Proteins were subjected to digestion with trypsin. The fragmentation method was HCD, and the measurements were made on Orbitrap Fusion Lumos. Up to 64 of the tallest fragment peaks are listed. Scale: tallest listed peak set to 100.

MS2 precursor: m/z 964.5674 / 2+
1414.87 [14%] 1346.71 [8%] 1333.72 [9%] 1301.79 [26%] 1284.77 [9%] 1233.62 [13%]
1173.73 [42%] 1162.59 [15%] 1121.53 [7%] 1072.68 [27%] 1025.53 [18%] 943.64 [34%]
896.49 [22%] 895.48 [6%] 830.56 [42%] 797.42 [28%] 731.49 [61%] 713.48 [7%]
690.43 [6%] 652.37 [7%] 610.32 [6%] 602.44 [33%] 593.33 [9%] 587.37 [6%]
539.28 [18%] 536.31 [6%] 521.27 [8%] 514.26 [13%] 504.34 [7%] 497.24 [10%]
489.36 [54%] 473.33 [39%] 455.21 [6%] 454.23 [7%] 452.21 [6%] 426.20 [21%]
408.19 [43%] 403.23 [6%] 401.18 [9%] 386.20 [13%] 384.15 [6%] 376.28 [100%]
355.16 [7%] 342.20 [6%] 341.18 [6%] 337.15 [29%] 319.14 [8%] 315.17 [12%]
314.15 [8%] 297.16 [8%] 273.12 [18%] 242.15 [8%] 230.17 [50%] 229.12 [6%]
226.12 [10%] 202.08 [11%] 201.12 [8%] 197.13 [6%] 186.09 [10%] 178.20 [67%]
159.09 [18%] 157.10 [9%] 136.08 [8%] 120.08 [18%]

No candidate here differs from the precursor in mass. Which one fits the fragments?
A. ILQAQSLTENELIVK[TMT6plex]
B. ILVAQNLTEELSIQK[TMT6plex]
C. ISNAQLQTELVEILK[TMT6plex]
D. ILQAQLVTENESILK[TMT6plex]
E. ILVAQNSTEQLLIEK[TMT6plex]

Option C, ISNAQLQTELVEILK[TMT6plex]. Matched b and y ions per candidate: 2 for A, 2 for B, 15 for C, 3 for D and 2 for E.

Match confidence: near certain
Explained peaks:
376.28 y1
489.36 y2
602.44 y3
731.49 y4
830.56 y5
943.64 y6
1072.68 y7
1173.73 y8
587.37 y8^2+
1301.79 y9
1414.87 y10
201.12 b2
315.17 b3
386.20 b4
514.26 b5
713.48 y4-18
1284.77 y9-17
297.16 b3-18
497.24 b5-17
610.32 b6-17
186.09 internal NA
202.08 internal SN
229.12 internal VE
242.15 internal QL
273.12 internal SNA
314.15 internal NAQ
342.20 internal ELV
401.18 internal SNAQ
230.17 cleaved tag